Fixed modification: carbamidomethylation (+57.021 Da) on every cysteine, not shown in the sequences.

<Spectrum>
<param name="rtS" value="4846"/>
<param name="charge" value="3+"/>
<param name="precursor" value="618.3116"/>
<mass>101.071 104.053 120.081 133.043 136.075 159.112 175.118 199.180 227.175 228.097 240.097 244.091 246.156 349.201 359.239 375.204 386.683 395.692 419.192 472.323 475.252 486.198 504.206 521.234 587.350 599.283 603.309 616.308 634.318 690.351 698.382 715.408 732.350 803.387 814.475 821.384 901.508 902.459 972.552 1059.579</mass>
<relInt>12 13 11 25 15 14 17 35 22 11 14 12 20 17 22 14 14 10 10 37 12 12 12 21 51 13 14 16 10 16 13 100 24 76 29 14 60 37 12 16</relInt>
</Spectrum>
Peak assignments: 175.118 y1+ +R; 246.156 y2+ +A; 359.239 y3+ +I; 472.323 y4+ +I; 587.350 y5+ +D; 715.408 y6+ +Q; 814.475 y7+ +V; 901.508 y8+ +S; 972.552 y9+ +A; 1059.579 y10+ +S; 521.234 b4+; 634.318 b5+ +L; 698.382 y6-NH3+; 349.201 y6-H2O++; 240.097 b2-NH3+; 504.206 b4-NH3+; 616.308 b5-H2O+; 101.071 a1+; 199.180 int II-CO; 227.175 int II; 244.091 int QD; 133.043 imm C(cam); 136.075 imm Y
Candidates:
  QQYTLCSASVQDIIAR (confident)
Modified residues: only the fixed ones
Precursor error: -1.0 ppm
From protein: Alpha-1,4 glucan phosphorylase (AXG93_4145s1050, A0A176WM91)
Protein positions: 361-376
Observed mass: 1851.913 Da
Order not fixed by the main ion series: Q1-T4

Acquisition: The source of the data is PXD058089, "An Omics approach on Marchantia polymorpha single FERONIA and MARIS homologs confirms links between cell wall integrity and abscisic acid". The analysed material came from Marchantia polymorpha. Sample details: run type: fraction series; material: thallus with rhizoids; pooled conditions: Tak-1, Tak-2, Mpfer-1, Mpmri-1; extract: strong cation exchange fractionation; fraction: SCX fraction 6. Protease used: trypsin. Recorded with HCD fragmentation (instrument: Q Exactive Plus).